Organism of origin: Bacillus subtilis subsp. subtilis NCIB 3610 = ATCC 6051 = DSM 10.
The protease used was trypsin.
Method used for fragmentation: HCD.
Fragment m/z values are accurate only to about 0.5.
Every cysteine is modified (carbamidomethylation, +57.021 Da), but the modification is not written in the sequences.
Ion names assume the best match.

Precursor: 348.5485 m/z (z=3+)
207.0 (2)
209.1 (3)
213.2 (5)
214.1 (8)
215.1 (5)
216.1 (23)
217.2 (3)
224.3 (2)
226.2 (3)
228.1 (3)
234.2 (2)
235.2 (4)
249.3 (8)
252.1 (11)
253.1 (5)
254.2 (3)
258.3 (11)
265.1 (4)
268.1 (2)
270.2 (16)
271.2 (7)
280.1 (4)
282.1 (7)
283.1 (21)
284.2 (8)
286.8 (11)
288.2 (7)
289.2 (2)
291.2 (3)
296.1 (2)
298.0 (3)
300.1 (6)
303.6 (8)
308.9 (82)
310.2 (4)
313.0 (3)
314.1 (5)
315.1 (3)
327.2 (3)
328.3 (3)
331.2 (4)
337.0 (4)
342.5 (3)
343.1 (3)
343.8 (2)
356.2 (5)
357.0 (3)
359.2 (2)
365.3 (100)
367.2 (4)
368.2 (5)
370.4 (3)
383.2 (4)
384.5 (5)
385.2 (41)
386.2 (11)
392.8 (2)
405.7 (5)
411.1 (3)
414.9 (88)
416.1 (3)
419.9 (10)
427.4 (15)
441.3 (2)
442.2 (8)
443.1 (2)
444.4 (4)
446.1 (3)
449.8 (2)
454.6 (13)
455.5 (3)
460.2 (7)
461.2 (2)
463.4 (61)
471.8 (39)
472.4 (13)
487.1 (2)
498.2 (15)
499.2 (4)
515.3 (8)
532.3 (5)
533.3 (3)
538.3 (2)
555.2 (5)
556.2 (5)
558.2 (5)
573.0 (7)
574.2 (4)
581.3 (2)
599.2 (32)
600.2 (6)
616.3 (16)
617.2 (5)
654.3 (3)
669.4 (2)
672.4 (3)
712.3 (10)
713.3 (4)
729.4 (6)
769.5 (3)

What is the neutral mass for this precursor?
Take the m/z, subtract 1.00728, multiply what remains by 3, and you get 1042.624 Da.

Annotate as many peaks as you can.
y2	331.2
y4	515.3
y4 2+	258.3
y5	616.3
y5 2+	308.9
y6	729.4
y6 2+	365.3
y7 2+	414.9
y8 2+	471.8
b2	216.1
y4-NH3	498.2
y4-NH3 13C	499.2
y5 13C	617.2

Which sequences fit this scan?
TNVLTALRR
Confidence: 0.99
Competing matches: n/a

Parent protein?
ABC transporter permease YtrF (ytrF, O35005), residues 426 to 434.

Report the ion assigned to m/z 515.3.
The m/z 515.3 peak is y4, meaning the last 4 residues (ALRR), charge 1+.

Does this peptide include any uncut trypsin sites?
The peptide has 1, after R8.

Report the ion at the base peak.
At m/z 365.3: y6 2+, corresponding to the last 6 residues (LTALRR), charge 2+.